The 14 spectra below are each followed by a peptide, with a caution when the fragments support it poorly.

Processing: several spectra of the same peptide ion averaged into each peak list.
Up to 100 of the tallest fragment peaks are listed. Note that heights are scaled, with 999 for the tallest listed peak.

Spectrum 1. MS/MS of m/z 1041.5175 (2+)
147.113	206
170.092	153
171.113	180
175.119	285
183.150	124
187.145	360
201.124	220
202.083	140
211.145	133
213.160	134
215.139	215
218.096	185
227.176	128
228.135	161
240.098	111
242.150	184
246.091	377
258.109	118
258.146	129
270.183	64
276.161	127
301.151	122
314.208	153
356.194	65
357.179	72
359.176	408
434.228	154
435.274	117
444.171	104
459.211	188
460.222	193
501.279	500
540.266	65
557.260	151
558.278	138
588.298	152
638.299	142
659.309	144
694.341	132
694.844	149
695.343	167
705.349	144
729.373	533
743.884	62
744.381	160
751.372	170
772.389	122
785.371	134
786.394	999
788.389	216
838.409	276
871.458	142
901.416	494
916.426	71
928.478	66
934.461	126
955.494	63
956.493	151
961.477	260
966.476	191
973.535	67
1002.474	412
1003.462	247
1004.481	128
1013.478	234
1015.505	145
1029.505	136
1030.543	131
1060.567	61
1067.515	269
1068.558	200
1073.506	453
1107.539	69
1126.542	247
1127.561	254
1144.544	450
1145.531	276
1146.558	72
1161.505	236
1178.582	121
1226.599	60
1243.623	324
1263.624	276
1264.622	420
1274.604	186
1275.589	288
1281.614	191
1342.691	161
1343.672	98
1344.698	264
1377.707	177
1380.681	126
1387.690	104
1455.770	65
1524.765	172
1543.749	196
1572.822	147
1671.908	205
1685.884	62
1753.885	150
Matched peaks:
147.113  y1
187.145  a2
215.139  b2
258.146  y2-H2O
276.161  y2
434.228  y4
459.211  b4
540.266  b5-H2O
558.278  b5
928.478  a8
934.461  y16²⁺
956.493  b8
1013.478  y9
1263.624  y11
1264.622  y11 13C
1524.765  y13
Possible sequences:
#1 TIEDVF[Deamidated]IHLLSDTYSAEK, 90%
Cleavages seen: 9 of 17; Source protein: Protein YciF (yciF, P21362)

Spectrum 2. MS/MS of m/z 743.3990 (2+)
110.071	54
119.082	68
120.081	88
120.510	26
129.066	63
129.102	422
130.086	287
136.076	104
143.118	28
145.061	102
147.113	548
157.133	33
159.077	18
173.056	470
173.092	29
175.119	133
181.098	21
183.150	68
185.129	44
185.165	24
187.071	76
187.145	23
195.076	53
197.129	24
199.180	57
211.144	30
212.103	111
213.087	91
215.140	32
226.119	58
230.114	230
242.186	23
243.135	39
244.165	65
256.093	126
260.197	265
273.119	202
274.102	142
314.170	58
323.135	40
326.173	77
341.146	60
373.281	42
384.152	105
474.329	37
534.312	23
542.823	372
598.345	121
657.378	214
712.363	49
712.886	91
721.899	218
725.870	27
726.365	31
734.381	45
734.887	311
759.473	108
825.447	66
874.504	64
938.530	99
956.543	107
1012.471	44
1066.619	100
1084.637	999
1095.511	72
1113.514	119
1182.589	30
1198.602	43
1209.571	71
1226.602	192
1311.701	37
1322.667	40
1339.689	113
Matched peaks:
129.102  y1-H2O
130.086  y1-NH3
145.061  a1
147.113  y1
173.056  b1
183.150  internal PI-CO
187.145  internal TL-CO
197.129  internal TL-H2O
211.144  internal PI
212.103  internal TQ-H2O
215.140  internal TL
226.119  internal QP
230.114  internal TQ
242.186  y2-H2O
256.093  b2-H2O
260.197  y2
274.102  b2
326.173  internal PID
373.281  y3
384.152  b3-H2O
474.329  y4
534.312  y9-NH3²⁺
542.823  y9²⁺
657.378  y11²⁺
712.363  internal PIDRET
734.887  prec-NH3²⁺
759.473  y6
874.504  y7
1012.471  b8
1066.619  y9-H2O
1084.637  y9
1095.511  b9-H2O
1113.514  b9
1198.602  a10
1209.571  b10-NH3
1226.602  b10
1311.701  a11
1322.667  b11-NH3
1339.689  b11
Possible sequences:
#1 [Carbamyl]-ETQPIDRETLLK, 99%
Cleavages seen: 9 of 11; Source protein: Protein YciN (yciN, P0AB61)

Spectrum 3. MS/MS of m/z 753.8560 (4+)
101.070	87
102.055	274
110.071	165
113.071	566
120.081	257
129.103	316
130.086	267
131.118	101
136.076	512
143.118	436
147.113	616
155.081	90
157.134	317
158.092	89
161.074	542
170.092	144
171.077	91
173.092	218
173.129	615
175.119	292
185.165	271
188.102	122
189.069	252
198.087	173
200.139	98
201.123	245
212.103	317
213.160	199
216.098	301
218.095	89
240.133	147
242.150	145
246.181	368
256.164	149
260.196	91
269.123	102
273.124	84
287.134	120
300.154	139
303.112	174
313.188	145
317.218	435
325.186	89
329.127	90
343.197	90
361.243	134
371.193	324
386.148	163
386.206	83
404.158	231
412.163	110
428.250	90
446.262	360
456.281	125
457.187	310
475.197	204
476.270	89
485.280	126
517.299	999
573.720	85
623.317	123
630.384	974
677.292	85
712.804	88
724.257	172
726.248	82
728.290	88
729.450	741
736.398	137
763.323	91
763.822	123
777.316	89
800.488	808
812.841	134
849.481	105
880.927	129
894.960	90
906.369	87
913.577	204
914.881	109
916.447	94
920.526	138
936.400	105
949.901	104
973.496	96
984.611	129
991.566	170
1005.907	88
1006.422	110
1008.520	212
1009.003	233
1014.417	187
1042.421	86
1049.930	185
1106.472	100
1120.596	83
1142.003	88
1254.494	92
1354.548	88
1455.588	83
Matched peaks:
102.055  immonium E
129.103  y1-H2O
130.086  y1-NH3
136.076  immonium Y
147.113  y1
218.095  a2
246.181  y2
256.164  internal ALA
273.124  internal SNA
300.154  internal EAV
317.218  y3
325.186  internal PNL
329.127  b3-H3PO4
371.193  internal AEAV
428.250  y4-H2O
446.262  y4
517.299  y5
630.384  y6
729.450  y7
800.488  y8
913.577  y9
984.611  y10
Possible sequences:
#1 MNT[Phospho]AVGDEGGYAPNLGSNAEALAVIAEAVK, 45%
#2 MNTAVGDEGGY[Phospho]APNLGSNAEALAVIAEAVK, 25%
#3 MNTAVGDEGGYAPNLGS[Phospho]NAEALAVIAEAVK, 15%
Source protein: Enolase (eno, P0A6P9)

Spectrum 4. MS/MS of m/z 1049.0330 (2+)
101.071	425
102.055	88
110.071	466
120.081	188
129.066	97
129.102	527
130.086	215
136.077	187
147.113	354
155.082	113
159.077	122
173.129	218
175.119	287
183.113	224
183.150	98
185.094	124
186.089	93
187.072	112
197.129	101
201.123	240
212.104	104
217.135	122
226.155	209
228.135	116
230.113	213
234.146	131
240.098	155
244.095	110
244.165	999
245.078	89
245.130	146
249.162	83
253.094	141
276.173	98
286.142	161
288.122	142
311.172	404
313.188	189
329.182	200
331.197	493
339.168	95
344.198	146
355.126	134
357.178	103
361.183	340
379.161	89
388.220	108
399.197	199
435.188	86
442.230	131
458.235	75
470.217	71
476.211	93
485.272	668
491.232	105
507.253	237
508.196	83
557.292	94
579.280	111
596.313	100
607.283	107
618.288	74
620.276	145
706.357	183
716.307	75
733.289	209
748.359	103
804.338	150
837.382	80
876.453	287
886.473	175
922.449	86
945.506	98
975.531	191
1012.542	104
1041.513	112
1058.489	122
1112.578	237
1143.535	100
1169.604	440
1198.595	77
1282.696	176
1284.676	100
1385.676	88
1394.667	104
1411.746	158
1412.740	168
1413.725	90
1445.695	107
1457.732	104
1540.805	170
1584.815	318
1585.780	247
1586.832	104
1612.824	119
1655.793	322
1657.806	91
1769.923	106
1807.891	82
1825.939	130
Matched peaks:
101.071  immonium Q
102.055  immonium E
110.071  immonium H
173.129  a2
183.113  b2-H2O
201.123  b2
311.172  b3-H2O
313.188  internal LAQ
329.182  b3
339.168  internal PGSP
357.178  internal QLD
507.253  y5
557.292  b5
618.288  y6-NH3
706.357  y7
876.453  y9
975.531  y10
1112.578  y11
1169.604  y12
1282.696  y13
1411.746  y14
1412.740  y14 13C
1413.725  y14 13C2
1655.793  y16
Possible sequences:
#1 VTQLDEELGHVGLAQPGSPK and a sodium ion in place of a proton (+21.982 Da), position not fixed by the fragments, 99%
Source protein: Acetylglutamate kinase (argB, P0A6C8)

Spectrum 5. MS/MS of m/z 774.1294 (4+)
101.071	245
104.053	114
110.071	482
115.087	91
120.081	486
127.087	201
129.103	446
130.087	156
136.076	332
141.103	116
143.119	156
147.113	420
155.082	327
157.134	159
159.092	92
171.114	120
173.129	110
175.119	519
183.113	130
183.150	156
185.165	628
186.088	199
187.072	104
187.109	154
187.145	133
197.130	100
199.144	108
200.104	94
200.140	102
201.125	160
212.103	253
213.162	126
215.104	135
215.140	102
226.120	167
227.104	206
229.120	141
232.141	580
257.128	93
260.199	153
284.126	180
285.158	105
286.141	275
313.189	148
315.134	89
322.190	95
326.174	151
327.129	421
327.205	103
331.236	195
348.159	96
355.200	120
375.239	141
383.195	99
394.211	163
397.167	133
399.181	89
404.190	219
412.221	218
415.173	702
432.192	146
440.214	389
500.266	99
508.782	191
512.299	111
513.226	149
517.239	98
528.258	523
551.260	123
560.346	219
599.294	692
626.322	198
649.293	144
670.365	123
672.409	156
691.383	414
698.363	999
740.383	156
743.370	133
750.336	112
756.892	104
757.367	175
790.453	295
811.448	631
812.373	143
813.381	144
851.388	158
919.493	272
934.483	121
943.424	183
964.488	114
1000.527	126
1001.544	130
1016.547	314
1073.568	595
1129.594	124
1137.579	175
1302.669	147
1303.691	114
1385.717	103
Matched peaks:
101.071  immonium Q
104.053  immonium M
110.071  immonium H
120.081  immonium F
175.119  y1
285.158  y7³⁺
375.239  y3
399.181  b3
512.299  y4
513.226  b4
626.322  b5
740.383  y6
812.373  b7
813.381  b7 13C
943.424  b8
1000.527  y8
1001.544  y8 13C
1129.594  y9
1385.717  y12
Possible sequences:
#1 NFHNLADMPNIDVINGQAEFINNHSLR, 90%
Cleavages seen: 13 of 26

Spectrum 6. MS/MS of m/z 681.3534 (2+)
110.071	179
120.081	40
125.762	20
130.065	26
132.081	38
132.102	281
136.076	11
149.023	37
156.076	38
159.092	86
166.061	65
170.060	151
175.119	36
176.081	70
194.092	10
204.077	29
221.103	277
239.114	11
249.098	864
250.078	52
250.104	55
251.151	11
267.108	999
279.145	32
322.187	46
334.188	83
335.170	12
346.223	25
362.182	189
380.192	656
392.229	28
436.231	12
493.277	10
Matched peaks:
110.071  immonium H
136.076  immonium Y
175.119  y1
239.114  a2
249.098  b2-H2O
250.104  b2-H2O 13C
251.151  internal HL
267.108  b2
362.182  b3-H2O
380.192  b3
493.277  b4
Possible sequences:
#1 EHLIM[Oxidation]ERVYR, 90%
Cleavages seen: 4 of 9

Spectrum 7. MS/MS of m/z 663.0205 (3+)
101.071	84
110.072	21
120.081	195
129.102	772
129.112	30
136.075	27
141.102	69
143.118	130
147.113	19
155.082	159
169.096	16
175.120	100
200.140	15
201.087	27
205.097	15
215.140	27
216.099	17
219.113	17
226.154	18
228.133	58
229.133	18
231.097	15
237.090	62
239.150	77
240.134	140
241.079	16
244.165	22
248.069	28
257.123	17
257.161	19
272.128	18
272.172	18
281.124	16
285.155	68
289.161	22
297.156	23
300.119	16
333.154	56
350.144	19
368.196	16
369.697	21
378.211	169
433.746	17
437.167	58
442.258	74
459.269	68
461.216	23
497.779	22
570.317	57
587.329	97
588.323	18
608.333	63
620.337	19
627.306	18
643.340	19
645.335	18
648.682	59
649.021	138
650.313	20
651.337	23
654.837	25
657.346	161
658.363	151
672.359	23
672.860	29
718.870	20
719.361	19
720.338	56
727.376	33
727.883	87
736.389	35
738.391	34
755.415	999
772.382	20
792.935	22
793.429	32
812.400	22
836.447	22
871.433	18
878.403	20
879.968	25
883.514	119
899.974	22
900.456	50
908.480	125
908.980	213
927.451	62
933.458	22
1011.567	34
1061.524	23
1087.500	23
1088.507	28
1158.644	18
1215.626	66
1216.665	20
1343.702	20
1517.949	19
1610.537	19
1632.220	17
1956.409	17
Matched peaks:
101.071  immonium Q
120.081  immonium F
129.112  immonium R
141.102  internal PA-CO
169.096  internal PA
175.120  y1
205.097  internal GF
226.154  internal KP
229.133  b2
257.123  internal QQ
257.161  internal QK
272.128  y2-NH3
285.155  internal AVN
289.161  y2
297.156  internal PAQ
333.154  internal QGF
368.196  internal PAQA
369.697  y7-NH3²⁺
378.211  y7²⁺
433.746  y8-NH3²⁺
442.258  y8²⁺
459.269  y4
461.216  internal QQGF
497.779  y9-NH3²⁺
587.329  y5
588.323  y5 13C
608.333  y11²⁺
627.306  b6-NH3
657.346  prec-NH3³⁺
658.363  y6
672.359  y12²⁺
672.860  y12²⁺ 13C
727.883  y13-NH3²⁺
736.389  y13²⁺
738.391  y7-NH3
755.415  y7
772.382  b7
792.935  y14²⁺
793.429  y14²⁺ 13C
812.400  b8-NH3
836.447  y15²⁺
871.433  y16-NH3²⁺
879.968  y16²⁺
883.514  y8
899.974  y17-NH3²⁺
908.480  y17²⁺
908.980  y17²⁺ 13C
1011.567  y9
1087.500  b10-NH3
1088.507  b10-NH3 13C
1158.644  y10
1343.702  y12
Possible sequences:
#1 [Carbamyl]-KGSSLQQGFQKPAQAVNR, 90%
#2 K[Carbamyl]GSSLQQGFQKPAQAVNR, 10%
Cleavages seen: 16 of 17; Source protein: Translation initiation factor IF-2 (infB, P0A705)

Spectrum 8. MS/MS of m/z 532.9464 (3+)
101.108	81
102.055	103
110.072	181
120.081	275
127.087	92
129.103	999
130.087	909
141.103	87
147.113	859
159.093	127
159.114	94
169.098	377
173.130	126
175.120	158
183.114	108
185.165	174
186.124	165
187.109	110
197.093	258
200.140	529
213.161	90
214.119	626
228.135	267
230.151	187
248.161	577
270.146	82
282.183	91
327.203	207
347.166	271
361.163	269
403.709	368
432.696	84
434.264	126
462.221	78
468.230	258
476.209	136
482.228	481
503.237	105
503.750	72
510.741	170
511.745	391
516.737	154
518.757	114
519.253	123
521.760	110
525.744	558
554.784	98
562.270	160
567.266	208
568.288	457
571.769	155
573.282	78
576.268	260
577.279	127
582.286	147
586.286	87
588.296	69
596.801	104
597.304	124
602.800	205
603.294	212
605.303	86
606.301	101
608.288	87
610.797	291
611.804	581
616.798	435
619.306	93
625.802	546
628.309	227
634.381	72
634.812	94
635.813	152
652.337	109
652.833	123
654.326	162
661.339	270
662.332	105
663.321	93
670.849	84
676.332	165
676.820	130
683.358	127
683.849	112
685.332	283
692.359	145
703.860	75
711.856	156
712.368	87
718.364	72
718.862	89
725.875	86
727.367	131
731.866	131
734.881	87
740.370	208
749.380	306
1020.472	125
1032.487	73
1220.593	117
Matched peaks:
101.108  immonium K
102.055  immonium E
129.103  y1-H2O
130.087  y1-NH3
147.113  y1
186.124  a2
197.093  b2-NH3
214.119  b2
230.151  y2-H2O
248.161  y2
327.203  b3
434.264  y4
577.279  y10-H2O²⁺
586.286  y10²⁺
634.381  y6
635.813  y11²⁺
683.358  y12-H2O²⁺
683.849  y12-NH3²⁺
692.359  y12²⁺
740.370  y13-H2O²⁺
749.380  y13²⁺
1032.487  b9-H2O
Possible sequences:
#1 VNLVEQLESLSVTK, carrying a potassium ion in place of a proton (+37.956 Da) at an undetermined site, 99%
Source protein: Phosphatidylserine decarboxylase proenzyme (psd, P0A8K1)

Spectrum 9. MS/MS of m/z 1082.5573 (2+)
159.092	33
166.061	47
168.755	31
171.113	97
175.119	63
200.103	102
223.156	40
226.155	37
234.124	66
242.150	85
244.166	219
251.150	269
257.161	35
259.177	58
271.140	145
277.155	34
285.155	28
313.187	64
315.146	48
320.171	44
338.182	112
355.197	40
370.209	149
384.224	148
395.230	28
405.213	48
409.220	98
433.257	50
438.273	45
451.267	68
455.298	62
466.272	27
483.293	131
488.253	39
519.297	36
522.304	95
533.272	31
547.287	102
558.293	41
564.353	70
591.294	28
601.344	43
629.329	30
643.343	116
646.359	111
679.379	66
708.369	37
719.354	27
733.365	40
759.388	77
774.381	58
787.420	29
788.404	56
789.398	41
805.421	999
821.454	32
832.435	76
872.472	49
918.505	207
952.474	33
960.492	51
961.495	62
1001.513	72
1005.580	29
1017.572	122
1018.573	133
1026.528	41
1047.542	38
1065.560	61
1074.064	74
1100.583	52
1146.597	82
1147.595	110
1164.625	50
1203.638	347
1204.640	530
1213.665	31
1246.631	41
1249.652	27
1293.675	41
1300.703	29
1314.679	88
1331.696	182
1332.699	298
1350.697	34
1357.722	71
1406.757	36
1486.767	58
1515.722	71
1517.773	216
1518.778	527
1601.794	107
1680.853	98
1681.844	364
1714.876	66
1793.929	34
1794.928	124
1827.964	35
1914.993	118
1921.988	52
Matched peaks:
159.092  immonium W
171.113  b2
175.119  y1
200.103  internal AQ
242.150  b3
271.140  internal AAQ
277.155  internal LY
313.187  internal AQL
370.209  b4
384.224  internal AAQL
405.213  internal QLY
409.220  y3
455.298  a5
483.293  b5
522.304  y4
591.294  internal QLYW
629.329  b6-NH3
646.359  b6
708.369  y6
805.421  y7
832.435  b7
918.505  y8
1017.572  y9
1018.573  y9 13C
1203.638  y11
1314.679  y12-H2O
Possible sequences:
#1 VAAQLYWQ[Deamidated]GEVIPGEISFR, 99%
Cleavages seen: 14 of 18; Source protein: Iron-sulfur cluster carrier protein (mrp, P0AF08)

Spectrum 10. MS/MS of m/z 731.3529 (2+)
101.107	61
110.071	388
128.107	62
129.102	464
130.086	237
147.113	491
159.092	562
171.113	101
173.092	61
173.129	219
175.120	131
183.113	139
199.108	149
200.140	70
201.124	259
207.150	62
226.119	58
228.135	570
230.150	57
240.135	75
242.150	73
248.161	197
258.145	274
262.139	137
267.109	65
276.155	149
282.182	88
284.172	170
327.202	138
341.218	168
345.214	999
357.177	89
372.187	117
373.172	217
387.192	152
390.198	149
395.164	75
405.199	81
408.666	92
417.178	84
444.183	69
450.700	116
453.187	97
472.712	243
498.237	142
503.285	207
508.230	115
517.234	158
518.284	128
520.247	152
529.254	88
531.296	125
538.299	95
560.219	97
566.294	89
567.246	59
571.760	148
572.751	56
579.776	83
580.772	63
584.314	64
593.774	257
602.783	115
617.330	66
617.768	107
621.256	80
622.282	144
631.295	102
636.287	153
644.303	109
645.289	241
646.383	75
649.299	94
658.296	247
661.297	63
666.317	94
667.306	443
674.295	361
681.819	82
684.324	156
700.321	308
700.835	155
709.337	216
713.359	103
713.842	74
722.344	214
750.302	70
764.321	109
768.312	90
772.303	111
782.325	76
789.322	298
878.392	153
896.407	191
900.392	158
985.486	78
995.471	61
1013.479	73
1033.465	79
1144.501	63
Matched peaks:
101.107  immonium K
110.071  immonium H
129.102  y1-H2O
130.086  y1-NH3
147.113  y1
173.129  a2
183.113  b2-H2O
201.124  b2
258.145  y2-H2O
276.155  y2
282.182  b3-H2O
387.192  y3-H2O
395.164  internal D[Cation:K]KL
405.199  y3
408.666  b7²⁺
472.712  b8²⁺
508.230  y8-H2O²⁺
517.234  y8²⁺
518.284  y4
520.247  b9-H2O²⁺
529.254  b9²⁺
538.299  a5
566.294  b5
572.751  y9-H2O²⁺
593.774  b10²⁺
621.256  internal PD[Cation:K]KLE
622.282  y10-H2O²⁺
631.295  y10²⁺
646.383  y5
649.299  b11-H2O²⁺
658.296  b11²⁺
681.819  y11²⁺
722.344  prec-H2O²⁺
750.302  internal PD[Cation:K]KLEE
782.325  y6-NH3
878.392  y7-H2O
896.407  y7
1033.465  y8
1144.501  y9-H2O
Possible sequences:
#1 VTVEHPDKLEEK plus a potassium ion in place of a proton (+37.956 Da), site not determined, 99%
Source protein: Maltose/maltodextrin-binding periplasmic protein (malE, P0AEX9)

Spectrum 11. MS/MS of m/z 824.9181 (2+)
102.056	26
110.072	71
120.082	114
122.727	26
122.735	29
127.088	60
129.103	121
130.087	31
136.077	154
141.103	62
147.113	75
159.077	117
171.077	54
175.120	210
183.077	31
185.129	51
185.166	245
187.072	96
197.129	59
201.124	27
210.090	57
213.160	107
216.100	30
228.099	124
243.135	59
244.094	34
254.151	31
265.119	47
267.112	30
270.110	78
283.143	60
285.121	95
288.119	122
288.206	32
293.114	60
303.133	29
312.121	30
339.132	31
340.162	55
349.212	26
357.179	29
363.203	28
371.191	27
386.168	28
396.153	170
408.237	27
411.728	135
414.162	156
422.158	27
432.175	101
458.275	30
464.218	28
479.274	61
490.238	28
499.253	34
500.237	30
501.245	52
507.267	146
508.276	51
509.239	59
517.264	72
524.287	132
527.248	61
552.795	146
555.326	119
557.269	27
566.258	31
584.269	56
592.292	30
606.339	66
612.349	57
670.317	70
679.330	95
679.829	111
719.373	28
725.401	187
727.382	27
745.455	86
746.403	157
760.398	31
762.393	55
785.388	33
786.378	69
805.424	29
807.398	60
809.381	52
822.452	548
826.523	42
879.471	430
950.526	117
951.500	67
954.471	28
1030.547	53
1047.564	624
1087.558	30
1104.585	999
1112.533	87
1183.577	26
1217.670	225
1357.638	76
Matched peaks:
102.056  immonium E
159.077  internal TG
175.120  y1
187.072  internal GE
228.099  b3-H2O
243.135  internal EI
270.110  internal TGE-H2O
283.143  internal GPAG
285.121  b4-H2O
288.119  internal TGE
303.133  b4
357.179  internal GEIG
414.162  b5-H2O
432.175  b5
524.287  y11²⁺
527.248  b6-H2O
552.795  y12²⁺
584.269  b7-H2O
725.401  y7
805.424  y8-NH3
809.381  b10-H2O
822.452  y8
879.471  y9
1030.547  y11-NH3
1047.564  y11
1087.558  y12-NH3
1104.585  y12
1217.670  y13
Possible sequences:
#1 GSTGEIGPAGPPGPPGL[Dioxidation]R, 99%
Cleavages seen: 8 of 17

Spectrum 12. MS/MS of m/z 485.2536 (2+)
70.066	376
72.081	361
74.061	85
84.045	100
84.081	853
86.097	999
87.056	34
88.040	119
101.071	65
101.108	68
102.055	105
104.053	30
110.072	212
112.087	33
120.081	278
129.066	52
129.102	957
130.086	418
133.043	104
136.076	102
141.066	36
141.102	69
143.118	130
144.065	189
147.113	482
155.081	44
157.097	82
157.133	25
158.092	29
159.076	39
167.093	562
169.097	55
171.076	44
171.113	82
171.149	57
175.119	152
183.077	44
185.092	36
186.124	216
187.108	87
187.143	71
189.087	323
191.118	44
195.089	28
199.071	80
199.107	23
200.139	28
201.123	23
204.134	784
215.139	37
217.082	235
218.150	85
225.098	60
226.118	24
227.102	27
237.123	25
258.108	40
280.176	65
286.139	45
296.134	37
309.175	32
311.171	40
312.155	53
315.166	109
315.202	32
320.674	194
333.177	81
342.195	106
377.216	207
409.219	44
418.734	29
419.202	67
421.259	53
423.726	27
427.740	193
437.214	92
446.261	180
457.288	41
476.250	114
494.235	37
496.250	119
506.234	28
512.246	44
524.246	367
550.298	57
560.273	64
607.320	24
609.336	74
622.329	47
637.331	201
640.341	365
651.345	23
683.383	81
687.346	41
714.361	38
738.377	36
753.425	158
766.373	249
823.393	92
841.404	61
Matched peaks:
74.061  immonium T
84.045  immonium E-H2O
84.081  immonium K-NH3
86.097  immonium L/I
88.040  a1
101.108  immonium K
102.055  immonium E
110.072  immonium H
129.102  y1-H2O
130.086  y1-NH3
147.113  y1
186.124  y2-H2O
187.108  y2-NH3
187.143  internal TL-CO
189.087  a2
199.071  b2-H2O
204.134  y2
215.139  internal TL
217.082  b2
312.155  b3-H2O
315.166  y3-H2O
320.674  y5²⁺
333.177  y3
377.216  y6²⁺
409.219  internal TLH[Carbamidomethyl]
418.734  y7-H2O²⁺
419.202  internal H[Carbamidomethyl]LE-H2O
421.259  internal LH[Carbamidomethyl]L
427.740  y7²⁺
437.214  internal H[Carbamidomethyl]LE
446.261  y4
476.250  prec-H2O²⁺
494.235  internal H[Carbamidomethyl]LEG
496.250  a4
506.234  b4-H2O
524.246  b4
550.298  internal LH[Carbamidomethyl]LE
609.336  a5
622.329  y5-H2O
637.331  b5
640.341  y5
738.377  a6
753.425  y6
766.373  b6
823.393  b7
Possible sequences:
#1 DTLH[Carbamidomethyl]LEGK, 99%
Cleavages seen: 7 of 7; Source protein: Small ribosomal subunit protein bS1 (rpsA, P0AG67)

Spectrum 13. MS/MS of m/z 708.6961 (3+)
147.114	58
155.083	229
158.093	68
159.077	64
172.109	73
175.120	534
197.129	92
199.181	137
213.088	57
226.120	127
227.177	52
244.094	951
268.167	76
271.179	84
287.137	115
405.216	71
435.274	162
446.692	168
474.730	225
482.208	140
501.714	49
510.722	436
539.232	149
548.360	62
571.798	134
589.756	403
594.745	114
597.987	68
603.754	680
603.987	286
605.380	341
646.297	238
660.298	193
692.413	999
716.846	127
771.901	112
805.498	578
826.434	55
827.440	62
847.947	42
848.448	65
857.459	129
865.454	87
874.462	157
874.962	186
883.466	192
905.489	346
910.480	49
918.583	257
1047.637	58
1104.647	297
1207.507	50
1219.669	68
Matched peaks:
155.083  internal PG
158.093  y1-NH3
175.120  y1
199.181  internal IL-CO
226.120  internal APG
227.177  internal IL
244.094  b3
268.167  internal PGI
271.179  y2-NH3
405.216  internal SGIF
435.274  y3
548.360  y4
605.380  y5
692.413  y6
771.901  y14²⁺
805.498  y7
847.947  y16-H2O²⁺
848.448  y16-NH3²⁺
905.489  y17²⁺
918.583  y8
1104.647  y10
Possible sequences:
#1 GADAPGIALTDGEILSGIFLR plus a potassium ion in place of a proton (+37.956 Da), site not determined, 99%
Source protein: Formate dehydrogenase-O major subunit (fdoG, P32176)

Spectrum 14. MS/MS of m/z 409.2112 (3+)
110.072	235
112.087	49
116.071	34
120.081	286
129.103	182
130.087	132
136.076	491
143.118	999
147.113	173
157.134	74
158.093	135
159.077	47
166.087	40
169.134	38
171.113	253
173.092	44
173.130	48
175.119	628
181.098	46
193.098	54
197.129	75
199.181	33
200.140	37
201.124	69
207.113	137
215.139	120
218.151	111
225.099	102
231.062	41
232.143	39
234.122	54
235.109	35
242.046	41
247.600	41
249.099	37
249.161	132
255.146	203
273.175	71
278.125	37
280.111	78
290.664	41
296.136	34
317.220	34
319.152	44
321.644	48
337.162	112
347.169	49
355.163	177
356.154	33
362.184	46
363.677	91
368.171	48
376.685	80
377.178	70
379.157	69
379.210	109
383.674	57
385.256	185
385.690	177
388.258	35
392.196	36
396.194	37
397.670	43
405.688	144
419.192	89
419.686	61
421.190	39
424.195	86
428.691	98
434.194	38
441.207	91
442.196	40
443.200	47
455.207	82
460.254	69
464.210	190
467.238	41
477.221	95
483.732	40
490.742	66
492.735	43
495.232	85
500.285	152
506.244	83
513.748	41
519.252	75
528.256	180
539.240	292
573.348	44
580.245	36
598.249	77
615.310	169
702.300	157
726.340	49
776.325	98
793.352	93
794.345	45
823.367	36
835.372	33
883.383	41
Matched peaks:
143.118  a2
171.113  b2
337.162  y3-H2O
355.163  y3
376.685  y8-H2O²⁺
377.178  y8-NH3²⁺
385.690  y8²⁺
434.194  y9-H2O²⁺
443.200  y9²⁺
483.732  y10-H2O²⁺
492.735  y10²⁺
519.252  y11-H2O²⁺
528.256  y11²⁺
Possible sequences:
#1 AVAVDSGVTAVAK, carrying a potassium ion in place of a proton (+37.956 Da) at an undetermined site, 75%

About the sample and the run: Sample source (organism): Escherichia coli. Acquired with HCD fragmentation.